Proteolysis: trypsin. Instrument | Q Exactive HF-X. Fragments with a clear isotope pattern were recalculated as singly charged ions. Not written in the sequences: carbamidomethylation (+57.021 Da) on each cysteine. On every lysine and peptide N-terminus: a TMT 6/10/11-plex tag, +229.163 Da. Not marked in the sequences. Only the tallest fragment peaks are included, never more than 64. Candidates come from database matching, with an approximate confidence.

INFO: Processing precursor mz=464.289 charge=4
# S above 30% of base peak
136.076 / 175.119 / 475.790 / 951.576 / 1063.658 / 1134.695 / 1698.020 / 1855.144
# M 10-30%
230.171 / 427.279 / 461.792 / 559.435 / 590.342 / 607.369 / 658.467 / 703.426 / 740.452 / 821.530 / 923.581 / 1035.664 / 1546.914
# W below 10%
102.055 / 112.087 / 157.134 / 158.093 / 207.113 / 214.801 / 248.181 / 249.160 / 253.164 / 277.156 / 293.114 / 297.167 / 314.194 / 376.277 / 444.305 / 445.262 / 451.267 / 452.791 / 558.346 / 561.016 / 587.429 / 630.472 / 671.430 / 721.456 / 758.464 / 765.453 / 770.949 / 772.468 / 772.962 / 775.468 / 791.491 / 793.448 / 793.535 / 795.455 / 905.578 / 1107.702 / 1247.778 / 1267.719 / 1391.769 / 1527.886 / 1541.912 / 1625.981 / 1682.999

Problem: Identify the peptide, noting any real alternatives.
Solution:
  KAYELALYLRR | confident

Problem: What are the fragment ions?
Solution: 102.055: imm. E | 112.087: imm. R-NH3 | 136.076: imm. Y | 158.093: y1-NH3+ | 175.119: y1+ | 230.171: tag ion | 249.160: int(LY-CO) | 277.156: int(LY) | 293.114: int(YE) | 314.194: y2-NH3+ | 427.279: y3-NH3+ | 444.305: y3+ | 452.791: y7++ | 475.790: b4++ | 559.435: a1+ | 587.429: b1+ | 590.342: y4-NH3+ | 607.369: y4+ | 630.472: a2+ | 658.467: b2+ | 703.426: y5-NH3+ | 791.491: y6+ | 793.535: a3+ | 821.530: b3+ | 1035.664: a5+ | 1063.658: b5+ | 1134.695: b6+ | 1247.778: b7+ | 1267.719: y10+

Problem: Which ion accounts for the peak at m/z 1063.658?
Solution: m/z 1063.658 is due to b5+, that is, the first 5 residues (KAYEL), charge 1+.

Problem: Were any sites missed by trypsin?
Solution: After K1 and R10; 2 in total.